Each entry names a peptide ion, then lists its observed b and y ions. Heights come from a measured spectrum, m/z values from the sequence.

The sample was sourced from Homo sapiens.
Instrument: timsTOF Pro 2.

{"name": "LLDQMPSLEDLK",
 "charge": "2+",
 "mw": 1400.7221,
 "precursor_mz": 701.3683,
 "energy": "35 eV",
 "mz_values": [227.175,342.202,375.224,470.261,504.266,601.301,617.350,698.354,704.383,801.435,898.470,932.476,1142.540,1175.561],
 "intensity_values": [57,32,25,53,26,39,20,41,10,100,29,74,19,50],
 "ann": ["b2","b3","y3","b4","y4","b5","y5","b6","y6","y7","b8","y8","b10","y10"]}

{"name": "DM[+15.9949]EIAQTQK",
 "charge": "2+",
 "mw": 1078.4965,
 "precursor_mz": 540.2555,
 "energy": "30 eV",
 "mz_values": [263.070,376.219,392.112,504.278,575.315,688.399,817.441],
 "intensity_values": [62,97,69,69,100,72,39],
 "ann": ["b2","y3","b3","y4","y5","y6","y7"]}

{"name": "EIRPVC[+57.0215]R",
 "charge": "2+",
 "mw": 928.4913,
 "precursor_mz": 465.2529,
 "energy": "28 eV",
 "mz_values": [399.235,434.218,531.271,595.356,687.372,755.387],
 "intensity_values": [100,78,80,47,82,80],
 "ann": ["b3","y3","y4","b5","y5","b6"]}

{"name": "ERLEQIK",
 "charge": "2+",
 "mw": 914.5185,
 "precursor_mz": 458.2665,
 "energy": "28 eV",
 "mz_values": [260.197,286.151,388.255,399.235,517.298,528.278,630.382,656.336,769.420],
 "intensity_values": [7,14,4,6,3,74,10,100,30],
 "ann": ["y2","b2","y3","b3","y4","b4","y5","b5","b6"]}

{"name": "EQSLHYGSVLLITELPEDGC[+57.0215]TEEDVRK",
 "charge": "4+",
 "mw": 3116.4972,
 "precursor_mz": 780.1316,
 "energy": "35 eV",
 "mz_values": [298.145,303.214,402.282,501.238,517.309,547.251,557.780,614.322,646.352,670.864,717.812,758.347,774.354,838.875,876.442,889.399,902.400,945.941,1001.469,1002.483,1114.553,1227.637],
 "intensity_values": [19,16,34,24,7,29,63,41,7,33,100,7,35,36,16,16,34,11,33,8,28,17],
 "ann": ["b5++","y2","y3","b9++","y4","y9++","b10++","b11++","y5","b12++","y12++","b6","y13++","y14++","y7","y15++","b8","y16++","b9","y17++","b10","b11"]}

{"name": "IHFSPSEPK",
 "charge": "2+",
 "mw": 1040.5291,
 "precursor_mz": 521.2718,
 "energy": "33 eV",
 "mz_values": [244.166,251.150,398.219,460.240,557.293,644.325,669.336,791.393,798.378],
 "intensity_values": [67,18,93,53,88,100,18,100,67],
 "ann": ["y2","b2","b3","y4","y5","y6","b6","y7","b7"]}

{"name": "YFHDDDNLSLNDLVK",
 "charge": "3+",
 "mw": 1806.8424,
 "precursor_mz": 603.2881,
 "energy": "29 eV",
 "mz_values": [246.181,351.213,359.265,397.143,448.198,454.164,474.292,510.707,563.225,588.335,623.320,678.252,701.419,725.299,788.451,793.279,822.897,831.376,901.535,907.322,1020.406],
 "intensity_values": [25,64,10,54,38,52,35,40,20,71,19,24,88,36,100,54,32,46,19,57,38],
 "ann": ["y2","y6++","y3","b6++","b3","b7++","y4","b8++","b4","y5","y11++","b5","y6","b12++","y7","b6","y14++","b14++","y8","b7","b8"]}

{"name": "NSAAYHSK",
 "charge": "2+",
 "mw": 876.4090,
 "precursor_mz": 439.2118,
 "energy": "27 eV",
 "mz_values": [202.082,371.204,534.267,605.304,676.341,731.311,763.373],
 "intensity_values": [58,50,100,67,30,20,9],
 "ann": ["b2","y3","y4","y5","y6","b7","y7"]}

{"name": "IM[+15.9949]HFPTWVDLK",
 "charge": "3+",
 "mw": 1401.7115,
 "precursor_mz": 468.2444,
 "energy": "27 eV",
 "mz_values": [260.197,321.657,375.224,398.186,465.221,474.292,545.254,571.803,645.321,660.372,743.354,761.419,858.472],
 "intensity_values": [50,27,67,69,61,54,100,14,67,51,58,36,29],
 "ann": ["y2","b5++","y3","b3","b7++","y4","b4","y9++","y10++","y5","b6","y6","y7"]}

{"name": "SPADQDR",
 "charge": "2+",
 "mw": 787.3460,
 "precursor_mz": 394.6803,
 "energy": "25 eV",
 "mz_values": [256.129,418.204,533.231,604.269,701.321],
 "intensity_values": [24,52,77,100,23],
 "ann": ["b3","y3","y4","y5","y6"]}

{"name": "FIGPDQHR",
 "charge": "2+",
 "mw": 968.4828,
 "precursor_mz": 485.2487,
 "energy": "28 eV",
 "mz_values": [261.160,312.178,318.181,440.236,555.263,652.316,709.338,822.422],
 "intensity_values": [12,2,5,31,14,24,100,16],
 "ann": ["b2","y2","b3","y3","y4","y5","y6","y7"]}

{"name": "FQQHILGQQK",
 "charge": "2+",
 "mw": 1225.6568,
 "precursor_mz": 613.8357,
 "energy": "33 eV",
 "mz_values": [275.171,276.134,404.193,460.251,541.252,573.336,654.336,686.420,767.420,823.478,824.441,951.537,952.500,1079.596,1080.558],
 "intensity_values": [45,45,61,92,100,42,97,56,38,58,55,58,42,16,19],
 "ann": ["y2","b2","b3","y4","b4","y5","b5","y6","b6","y7","b7","y8","b8","y9","b9"]}